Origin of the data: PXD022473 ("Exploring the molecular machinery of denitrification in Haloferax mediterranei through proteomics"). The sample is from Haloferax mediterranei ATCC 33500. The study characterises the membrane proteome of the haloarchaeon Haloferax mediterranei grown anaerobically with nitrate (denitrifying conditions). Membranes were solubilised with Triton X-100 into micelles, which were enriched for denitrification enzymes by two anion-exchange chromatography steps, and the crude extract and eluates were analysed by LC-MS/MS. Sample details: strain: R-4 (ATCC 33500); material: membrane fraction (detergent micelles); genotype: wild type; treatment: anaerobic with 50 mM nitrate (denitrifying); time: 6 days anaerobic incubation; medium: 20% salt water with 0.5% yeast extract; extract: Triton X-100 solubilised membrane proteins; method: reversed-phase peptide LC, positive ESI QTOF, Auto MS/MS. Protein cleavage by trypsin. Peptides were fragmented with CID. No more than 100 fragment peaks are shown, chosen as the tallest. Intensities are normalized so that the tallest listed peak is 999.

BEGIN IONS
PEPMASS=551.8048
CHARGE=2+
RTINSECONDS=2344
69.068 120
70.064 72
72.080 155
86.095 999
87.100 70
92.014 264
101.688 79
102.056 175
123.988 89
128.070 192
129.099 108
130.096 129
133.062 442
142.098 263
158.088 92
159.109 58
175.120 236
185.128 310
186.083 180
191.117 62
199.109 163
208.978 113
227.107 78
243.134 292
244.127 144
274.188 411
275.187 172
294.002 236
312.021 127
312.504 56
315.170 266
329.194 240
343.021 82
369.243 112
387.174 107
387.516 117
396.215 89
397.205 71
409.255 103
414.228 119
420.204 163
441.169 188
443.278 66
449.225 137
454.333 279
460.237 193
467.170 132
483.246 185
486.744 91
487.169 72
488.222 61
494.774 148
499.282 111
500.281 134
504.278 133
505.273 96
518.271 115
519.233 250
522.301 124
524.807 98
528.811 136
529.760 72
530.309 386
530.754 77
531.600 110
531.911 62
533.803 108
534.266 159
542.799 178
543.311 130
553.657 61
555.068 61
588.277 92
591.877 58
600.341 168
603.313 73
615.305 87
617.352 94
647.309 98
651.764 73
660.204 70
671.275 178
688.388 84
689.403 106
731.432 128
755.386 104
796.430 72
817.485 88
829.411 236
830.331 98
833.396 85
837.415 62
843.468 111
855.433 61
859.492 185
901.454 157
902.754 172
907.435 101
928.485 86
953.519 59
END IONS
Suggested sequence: IAFDRPEVR (0.80)
Matched peaks: 86.095 [immonium L/I]; 274.188 [y2]; 185.128 [b2]; 829.411 [b7]; 175.120 [y1]; 542.799 [parent-H2O^2+]; 901.454 [y7-NH3]; 72.080 [immonium V]; 500.281 [y4]; 486.744 [y8-NH3^2+]; 928.485 [b8]; 603.313 [b5]; 70.064 [immonium P]